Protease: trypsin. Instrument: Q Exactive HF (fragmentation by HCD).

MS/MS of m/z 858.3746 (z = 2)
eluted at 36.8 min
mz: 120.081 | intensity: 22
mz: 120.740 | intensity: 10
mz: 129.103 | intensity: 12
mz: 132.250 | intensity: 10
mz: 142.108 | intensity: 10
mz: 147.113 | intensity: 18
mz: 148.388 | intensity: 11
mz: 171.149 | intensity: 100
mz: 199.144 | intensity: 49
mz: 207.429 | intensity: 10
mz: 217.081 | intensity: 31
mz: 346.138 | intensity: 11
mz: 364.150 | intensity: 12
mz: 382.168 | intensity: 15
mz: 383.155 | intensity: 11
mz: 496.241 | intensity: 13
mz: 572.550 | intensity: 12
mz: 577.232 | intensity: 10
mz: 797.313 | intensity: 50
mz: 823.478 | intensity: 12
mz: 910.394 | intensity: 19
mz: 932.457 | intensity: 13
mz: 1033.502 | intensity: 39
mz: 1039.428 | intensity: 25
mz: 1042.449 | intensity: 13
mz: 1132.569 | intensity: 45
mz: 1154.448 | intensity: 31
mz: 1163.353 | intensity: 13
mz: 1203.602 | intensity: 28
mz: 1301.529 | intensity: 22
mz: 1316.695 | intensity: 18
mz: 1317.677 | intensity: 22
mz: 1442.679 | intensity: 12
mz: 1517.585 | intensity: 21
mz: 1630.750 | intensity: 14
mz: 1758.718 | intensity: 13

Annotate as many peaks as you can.
m/z 120.081: immonium F
m/z 129.103: y1-H2O
m/z 147.113: y1
m/z 171.149: a2
m/z 199.144: b2
m/z 217.081: int(SE)
m/z 346.138: int(SEF-H2O)
m/z 364.150: int(SEF)
m/z 797.313: y6
m/z 910.394: y7
m/z 1039.428: y8
m/z 1154.448: y9
m/z 1301.529: y10
m/z 1517.585: y12

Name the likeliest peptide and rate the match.
VVSEFDEIC[Carbamidomethyl]C[Carbamidomethyl]C[Carbamidomethyl]AVK (confidence 0.99)

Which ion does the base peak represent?
m/z 171.149 is due to a2, that is, the first 2 residues (VV), charge 1+, minus CO.

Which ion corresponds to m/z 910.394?
The ion y7 gives the peak at m/z 910.394; it corresponds to the last 7 residues (ICCCAVK), charge 1+.